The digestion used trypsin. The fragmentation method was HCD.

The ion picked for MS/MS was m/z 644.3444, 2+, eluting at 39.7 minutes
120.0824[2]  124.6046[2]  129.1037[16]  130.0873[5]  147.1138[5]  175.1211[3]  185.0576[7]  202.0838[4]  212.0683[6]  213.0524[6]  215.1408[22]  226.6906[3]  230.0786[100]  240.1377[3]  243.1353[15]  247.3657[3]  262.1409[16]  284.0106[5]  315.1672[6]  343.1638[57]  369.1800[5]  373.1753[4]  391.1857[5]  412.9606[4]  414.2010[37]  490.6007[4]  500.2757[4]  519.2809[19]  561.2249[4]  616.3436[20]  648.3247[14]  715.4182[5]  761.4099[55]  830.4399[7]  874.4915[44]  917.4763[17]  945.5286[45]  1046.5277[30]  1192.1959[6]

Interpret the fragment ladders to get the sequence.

With m/z 644.3444 and charge 2+, the precursor has a neutral mass of 1286.674 Da.

Reading the y ions from the C-terminus, with water plus a proton (19.018) as the start:
y1 147.1138: +128.0960 = K
y2 262.1409: +115.0271 = D
y3 391.1857: +129.0448 = possibly E
y4 519.2809: +128.0952 = K
y5 648.3247: +129.0438 = E
y6 761.4099: +113.0852 = L/I
y7 874.4915: +113.0816 = L/I
y8 945.5286: +71.0371 = A
MH+ exceeds the last y ion by 342.15, corresponding to residues not identified by this step

b ladder as read from the N-terminus, with a proton (1.007) as the base:
b2 230.0786: +229.0713 = a mass that would fit D + N
b3 343.1638: +113.0852 = L/I
b4 414.2010: +71.0372 = A

Reading, N- to C-terminus: [229.0713]LALLEK[129.0448]DK (unresolved stretches are given as masses). L is written for L/I.

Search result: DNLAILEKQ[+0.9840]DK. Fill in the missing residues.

229.0713 = DN (calculated 229.070)
129.0448 = Q[+0.9840] (calculated 129.043)
Its calculated mass is 1286.672 Da, and the precursor gives 1286.674.

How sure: 0.99
Labelled peaks: 230.0786 (b2) | 343.1638 (b3) | 761.4099 (y6) | 945.5286 (y8) | 874.4915 (y7) | 414.2010 (b4) | 215.1408 (internal LE-CO) | 519.2809 (y4) | 129.1037 (y1-H2O) | 262.1409 (y2) | 243.1353 (internal LE) | 648.3247 (y5) | 213.0524 (b2-NH3) | 212.0683 (b2-H2O) | 315.1672 (a3) | 391.1857 (y3) | 130.0873 (y1-NH3) | 147.1138 (y1) | 373.1753 (y3-H2O) | 500.2757 (internal LEKQ[+0.9840]) | 202.0838 (a2)